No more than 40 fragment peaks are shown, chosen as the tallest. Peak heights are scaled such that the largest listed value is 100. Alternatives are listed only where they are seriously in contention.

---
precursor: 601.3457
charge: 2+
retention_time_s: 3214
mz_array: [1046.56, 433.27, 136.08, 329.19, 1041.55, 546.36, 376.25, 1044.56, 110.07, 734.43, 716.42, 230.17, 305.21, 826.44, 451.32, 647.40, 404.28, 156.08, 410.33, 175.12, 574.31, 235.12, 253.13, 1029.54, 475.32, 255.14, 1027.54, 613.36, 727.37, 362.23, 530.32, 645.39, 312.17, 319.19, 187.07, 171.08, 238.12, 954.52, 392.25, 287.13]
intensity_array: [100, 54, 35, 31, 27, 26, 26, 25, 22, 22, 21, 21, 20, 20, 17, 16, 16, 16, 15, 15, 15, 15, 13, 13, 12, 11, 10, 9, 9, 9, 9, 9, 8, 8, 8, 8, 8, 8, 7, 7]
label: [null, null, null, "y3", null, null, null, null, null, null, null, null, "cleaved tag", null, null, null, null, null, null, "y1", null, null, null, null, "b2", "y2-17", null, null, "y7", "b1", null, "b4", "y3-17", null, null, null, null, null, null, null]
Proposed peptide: [TMTpro]-GLP[Oxidation]GVEGPR
Probability correct: 40%
Neutral mass: 1200.677 Da

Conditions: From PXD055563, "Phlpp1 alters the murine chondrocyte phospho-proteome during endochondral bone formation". Source organism: Mus musculus. The sample: material: chondrocytes; extract: total protein (unenriched); fraction: 12. For digestion, trypsin was used. The mass spectrometer was Orbitrap Fusion Lumos.